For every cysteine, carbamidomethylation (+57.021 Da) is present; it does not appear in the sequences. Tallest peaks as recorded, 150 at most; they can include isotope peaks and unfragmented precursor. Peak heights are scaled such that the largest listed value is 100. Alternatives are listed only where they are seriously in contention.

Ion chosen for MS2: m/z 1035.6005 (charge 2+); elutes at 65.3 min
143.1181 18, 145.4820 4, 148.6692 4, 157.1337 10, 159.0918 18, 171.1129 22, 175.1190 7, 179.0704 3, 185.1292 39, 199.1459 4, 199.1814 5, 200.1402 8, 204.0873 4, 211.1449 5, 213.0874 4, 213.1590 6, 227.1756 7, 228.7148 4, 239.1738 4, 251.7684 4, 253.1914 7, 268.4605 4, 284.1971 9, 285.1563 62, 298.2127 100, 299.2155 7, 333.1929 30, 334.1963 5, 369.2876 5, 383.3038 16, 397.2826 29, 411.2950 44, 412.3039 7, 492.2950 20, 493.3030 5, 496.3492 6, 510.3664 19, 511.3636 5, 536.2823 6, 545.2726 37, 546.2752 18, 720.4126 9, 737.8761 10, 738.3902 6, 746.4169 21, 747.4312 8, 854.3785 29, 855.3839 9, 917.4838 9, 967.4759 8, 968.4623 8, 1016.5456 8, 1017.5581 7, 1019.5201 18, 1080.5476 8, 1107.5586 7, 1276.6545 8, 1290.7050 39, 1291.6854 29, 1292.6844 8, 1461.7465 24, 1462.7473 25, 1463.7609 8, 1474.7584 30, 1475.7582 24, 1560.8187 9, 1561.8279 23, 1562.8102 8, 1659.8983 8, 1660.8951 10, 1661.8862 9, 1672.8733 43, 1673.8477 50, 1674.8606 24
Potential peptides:
- ALLIVVGNPLLLGHDPDWK, probability 99%
Chemical formula: C98H156N24O25
Monoisotopic mass: 2069.1673 Da
Explained intensity: 51%
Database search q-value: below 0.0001
Protein match: Putative helicase MOV-10 (Mov10, P23249)
Protein positions: 915-933
Protein's organism: Mus musculus
Measured neutral mass: 2069.186 Da
Residues whose order the peaks leave open: A1-L2, G7-L10, G13-D15, P16-D17, W18-K19
Marked peaks:
* 333.1929 = y2
* 545.2726 = y4
* 854.3785 = y7
* 967.4759 = y8
* 1080.5476 = y9
* 1461.7465 = y13
* 1560.8187 = y14
* 1659.8983 = y15
* 185.1292 = b2
* 298.2127 = b3
* 411.2950 = b4
* 510.3664 = b5
* 157.1337 = a2
* 383.3038 = a4
* 143.1181 = int LG-28
* 171.1129 = int LG
* 199.1459 = int VV
* 199.1814 = int LL-28
* 211.1449 = int PL
* 213.0874 = int DP
* 213.1590 = int IV
* 227.1756 = int LL
* 284.1971 = int LLG
* 397.2826 = int LLLG
* 159.0918 = imm W
* 299.2155 = b3 13C
* 334.1963 = y2 13C
* 546.2752 = y4 13C
* 855.3839 = y7 13C
* 1462.7473 = y13 13C
* 1463.7609 = y13 13C2
* 1660.8951 = y15 13C
* 1661.8862 = y15 13C2

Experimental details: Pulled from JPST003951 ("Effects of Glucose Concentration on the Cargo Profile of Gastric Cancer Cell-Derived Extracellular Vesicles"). The biological source of the sample is Mus musculus. Proteins were cut into peptides with trypsin. Recorded on Q Exactive.